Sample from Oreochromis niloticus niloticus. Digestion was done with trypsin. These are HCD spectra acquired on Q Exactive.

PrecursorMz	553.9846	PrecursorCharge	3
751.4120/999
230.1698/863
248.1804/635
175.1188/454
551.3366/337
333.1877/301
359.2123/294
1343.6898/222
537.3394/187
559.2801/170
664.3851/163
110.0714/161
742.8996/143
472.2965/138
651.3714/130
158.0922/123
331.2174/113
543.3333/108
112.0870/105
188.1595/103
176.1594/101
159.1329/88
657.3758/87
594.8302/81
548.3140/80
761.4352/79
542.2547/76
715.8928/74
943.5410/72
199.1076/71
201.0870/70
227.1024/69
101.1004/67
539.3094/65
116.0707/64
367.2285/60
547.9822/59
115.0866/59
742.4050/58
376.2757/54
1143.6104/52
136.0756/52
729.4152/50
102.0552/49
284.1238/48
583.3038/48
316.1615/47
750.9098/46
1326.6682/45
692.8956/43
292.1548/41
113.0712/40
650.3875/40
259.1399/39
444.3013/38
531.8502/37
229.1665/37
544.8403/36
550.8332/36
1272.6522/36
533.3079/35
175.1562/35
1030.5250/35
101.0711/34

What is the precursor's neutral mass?
Computed: 1658.932 Da. Method: (m/z − 1.00728) × 3.

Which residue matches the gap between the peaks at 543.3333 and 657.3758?
The separation is 114.0425, consistent with asparagine (N) at residue mass 114.0429.

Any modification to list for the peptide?
Yes, the peptide bears a TMT 6/10/11-plex tag on the N-terminus and a TMT 6/10/11-plex tag on K6.

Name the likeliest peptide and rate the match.
(tmt)-ELANSK(tmt)PEGTR [near certain]

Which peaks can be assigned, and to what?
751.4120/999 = ?
230.1698/863 = intact tag
248.1804/635 = ?
175.1188/454 = y1
551.3366/337 = b6^2
333.1877/301 = y3
359.2123/294 = b1
1343.6898/222 = ?
537.3394/187 = ?
559.2801/170 = y5
664.3851/163 = b8^2
110.0714/161 = ?
742.8996/143 = ?
472.2965/138 = b2
651.3714/130 = y10^2
158.0922/123 = y1-NH3
331.2174/113 = a1
543.3333/108 = b3
112.0870/105 = Imm-R-NH3
188.1595/103 = ?
176.1594/101 = ?
159.1329/88 = ?
657.3758/87 = b4
594.8302/81 = y9^2
548.3140/80 = precursor-NH3^3
761.4352/79 = ?
542.2547/76 = y5-NH3
715.8928/74 = ?
943.5410/72 = ?
199.1076/71 = ?
201.0870/70 = ?
227.1024/69 = ?
101.1004/67 = ?
539.3094/65 = ?
116.0707/64 = ?
367.2285/60 = ?
547.9822/59 = precursor-H2O^3
115.0866/59 = ?
742.4050/58 = ?
376.2757/54 = ?
1143.6104/52 = ?
136.0756/52 = ?
729.4152/50 = ?
102.0552/49 = Imm-E
284.1238/48 = internal PEG
583.3038/48 = ?
316.1615/47 = y3-NH3
750.9098/46 = ?
1326.6682/45 = ?
692.8956/43 = b9^2
292.1548/41 = ?
113.0712/40 = ?
650.3875/40 = ?
259.1399/39 = y2-NH3
444.3013/38 = a2
531.8502/37 = ?
229.1665/37 = ?
544.8403/36 = ?
550.8332/36 = ?
1272.6522/36 = ?
533.3079/35 = ?
175.1562/35 = ?
1030.5250/35 = ?
101.0711/34 = ?

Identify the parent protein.
Fatty acid synthase (FASN, A0A669BQD2), residues 2228 to 2238.